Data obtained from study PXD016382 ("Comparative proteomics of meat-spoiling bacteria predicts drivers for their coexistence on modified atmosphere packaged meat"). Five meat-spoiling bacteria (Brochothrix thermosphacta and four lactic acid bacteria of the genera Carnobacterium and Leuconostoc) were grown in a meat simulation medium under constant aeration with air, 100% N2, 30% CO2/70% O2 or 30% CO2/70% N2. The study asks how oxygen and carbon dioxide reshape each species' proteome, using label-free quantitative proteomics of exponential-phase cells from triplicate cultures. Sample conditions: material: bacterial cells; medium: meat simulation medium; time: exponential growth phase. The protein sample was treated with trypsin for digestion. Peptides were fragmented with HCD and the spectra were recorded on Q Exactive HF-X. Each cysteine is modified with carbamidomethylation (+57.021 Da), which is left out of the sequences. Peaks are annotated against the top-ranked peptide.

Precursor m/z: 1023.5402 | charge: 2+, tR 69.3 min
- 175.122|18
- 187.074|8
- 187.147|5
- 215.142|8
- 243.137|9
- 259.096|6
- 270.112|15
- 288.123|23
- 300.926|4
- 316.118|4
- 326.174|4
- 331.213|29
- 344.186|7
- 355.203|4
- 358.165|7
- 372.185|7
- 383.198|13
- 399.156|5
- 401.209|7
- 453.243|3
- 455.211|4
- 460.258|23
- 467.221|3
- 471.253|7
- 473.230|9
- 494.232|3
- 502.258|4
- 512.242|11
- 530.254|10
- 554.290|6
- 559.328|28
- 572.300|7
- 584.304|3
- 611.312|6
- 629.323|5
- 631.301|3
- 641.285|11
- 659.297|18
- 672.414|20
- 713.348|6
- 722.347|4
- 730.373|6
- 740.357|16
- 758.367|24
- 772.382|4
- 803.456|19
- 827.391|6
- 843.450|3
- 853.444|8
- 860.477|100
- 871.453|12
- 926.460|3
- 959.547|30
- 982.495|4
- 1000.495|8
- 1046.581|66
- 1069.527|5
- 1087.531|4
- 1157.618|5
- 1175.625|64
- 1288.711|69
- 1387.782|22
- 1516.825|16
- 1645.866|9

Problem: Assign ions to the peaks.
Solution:
m/z 175.122: y_1
m/z 187.074: b_2
m/z 187.147: int. TL-CO
m/z 215.142: int. TL
m/z 243.137: int. LE
m/z 259.096: int. EE
m/z 270.112: b_3-H2O
m/z 288.123: b_3
m/z 326.174: int. ETL-H2O
m/z 331.213: y_3
m/z 344.186: int. ETL
m/z 358.165: int. EEV
m/z 372.185: int. LEE
m/z 383.198: b_4-H2O
m/z 401.209: b_4
m/z 460.258: y_4
m/z 471.253: int. LEEV
m/z 473.230: int. ETLE
m/z 502.258: a_5
m/z 512.242: b_5-H2O
m/z 530.254: b_5
m/z 559.328: y_5
m/z 631.301: a_6
m/z 641.285: b_6-H2O
m/z 659.297: b_6
m/z 672.414: y_6
m/z 730.373: a_7
m/z 740.357: b_7-H2O
m/z 758.367: b_7
m/z 803.456: y_7
m/z 843.450: y_8-NH3
m/z 853.444: b_8-H2O
m/z 860.477: y_8
m/z 871.453: b_8
m/z 959.547: y_9
m/z 982.495: b_9-H2O
m/z 1000.495: b_9
m/z 1046.581: y_10
m/z 1069.527: b_10-H2O
m/z 1087.531: b_10
m/z 1157.618: y_11-H2O
m/z 1175.625: y_11
m/z 1288.711: y_12
m/z 1387.782: y_13
m/z 1516.825: y_14
m/z 1645.866: y_15

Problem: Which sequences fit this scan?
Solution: GETLEEVLESVGMIVEGVR
Match probability: 0.99